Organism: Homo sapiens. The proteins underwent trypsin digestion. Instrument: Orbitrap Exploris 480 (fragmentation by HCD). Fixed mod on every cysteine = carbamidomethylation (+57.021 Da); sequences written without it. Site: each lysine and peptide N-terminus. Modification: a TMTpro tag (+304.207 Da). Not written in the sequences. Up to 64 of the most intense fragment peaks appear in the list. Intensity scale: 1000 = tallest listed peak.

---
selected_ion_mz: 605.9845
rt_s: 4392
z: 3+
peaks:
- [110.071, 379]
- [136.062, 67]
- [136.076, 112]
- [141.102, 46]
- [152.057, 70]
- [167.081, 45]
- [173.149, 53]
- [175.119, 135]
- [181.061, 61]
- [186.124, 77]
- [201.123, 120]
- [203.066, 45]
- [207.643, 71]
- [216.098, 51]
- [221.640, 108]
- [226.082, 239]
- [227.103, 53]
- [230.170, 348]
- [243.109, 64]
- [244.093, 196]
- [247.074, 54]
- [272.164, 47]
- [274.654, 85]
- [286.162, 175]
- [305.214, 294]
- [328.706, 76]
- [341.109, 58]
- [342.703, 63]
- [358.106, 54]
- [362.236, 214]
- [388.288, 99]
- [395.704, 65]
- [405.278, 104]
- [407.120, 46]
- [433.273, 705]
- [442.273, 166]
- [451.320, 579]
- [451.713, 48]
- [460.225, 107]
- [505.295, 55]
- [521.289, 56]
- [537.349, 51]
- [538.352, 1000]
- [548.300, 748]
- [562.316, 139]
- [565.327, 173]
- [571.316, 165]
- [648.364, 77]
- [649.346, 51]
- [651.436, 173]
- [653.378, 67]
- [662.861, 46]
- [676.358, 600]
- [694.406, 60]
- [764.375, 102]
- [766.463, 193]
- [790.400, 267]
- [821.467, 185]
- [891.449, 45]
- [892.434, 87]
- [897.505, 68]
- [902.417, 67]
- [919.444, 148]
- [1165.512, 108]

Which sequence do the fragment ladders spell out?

Since the precursor at m/z 605.9845 has charge 3+, its neutral mass is 1814.932 Da.

Beginning at water plus a proton (19.018), read the y ions from the C-terminus:
y1 451.320: +432.302 = K(+304.21)
y2 538.352: +87.032 = S
y3 651.436: +113.084 = L/I
y4 766.463: +115.027 = D
y5 897.505: +131.042 = M
Gap between the last y ion and the whole peptide (MH+): 918.43 = a gap of unknown composition

Series: b; read from: N-terminus; start: a proton (1.007):
b1 362.236: +361.229 = G with the terminal +304.21
b2 433.273: +71.037 = A
b3 548.300: +115.027 = D
b4 676.358: +128.058 = Q
b5 790.400: +114.042 = N
b6 919.444: +129.044 = E
b8 1165.512: +246.068 = a mass that would fit D + M
Remaining mass between the last b ion and MH+ - H2O: 632.42 = a gap of unknown composition

Matched to GADQNEMDISK, 1814.933 Da calc. Caveat: nothing in these steps tells L from I.

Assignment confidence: almost certain, 99%
Fragment annotation: y1+ (451.320), y2+ (538.352), y3+ (651.436), y4+ (766.463), y5+ (897.505), b1+ (362.236), b2+ (433.273), b3+ (548.300), b4+ (676.358), b5+ (790.400), b6+ (919.444), b8+ (1165.512), b6-NH3+ (902.417), a2+ (405.278), a4+ (648.364), a6+ (891.449), internal-IS (201.123), internal-DQ-CO (216.098), internal-QN (243.109), internal-DQ (244.093), internal-MD (247.074), whole tag (305.214)